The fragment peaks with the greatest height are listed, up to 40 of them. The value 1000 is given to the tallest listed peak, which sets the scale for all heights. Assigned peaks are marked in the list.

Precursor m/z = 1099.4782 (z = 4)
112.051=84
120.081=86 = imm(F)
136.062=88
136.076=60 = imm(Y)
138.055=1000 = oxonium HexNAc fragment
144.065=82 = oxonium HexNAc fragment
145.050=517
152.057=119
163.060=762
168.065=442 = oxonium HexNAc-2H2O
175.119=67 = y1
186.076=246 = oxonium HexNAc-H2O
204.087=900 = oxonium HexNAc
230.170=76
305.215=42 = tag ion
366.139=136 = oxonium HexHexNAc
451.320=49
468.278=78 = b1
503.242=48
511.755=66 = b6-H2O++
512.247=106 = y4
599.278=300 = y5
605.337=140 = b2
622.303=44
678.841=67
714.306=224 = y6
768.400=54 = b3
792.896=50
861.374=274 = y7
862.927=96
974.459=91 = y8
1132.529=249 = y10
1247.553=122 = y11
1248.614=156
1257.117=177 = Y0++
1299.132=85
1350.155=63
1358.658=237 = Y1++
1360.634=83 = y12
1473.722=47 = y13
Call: [TMTpro]-YHYNGTLLDGTLFDSSYSR carrying about 1882 Da of N-glycan of unsettled composition
Confidence in the match: high, 90%

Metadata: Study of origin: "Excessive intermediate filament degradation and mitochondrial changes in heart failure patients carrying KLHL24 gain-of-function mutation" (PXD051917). In terms of species, the sample is from Homo sapiens. Peptides were produced with trypsin as the protease. Acquired on Orbitrap Exploris 480 with HCD.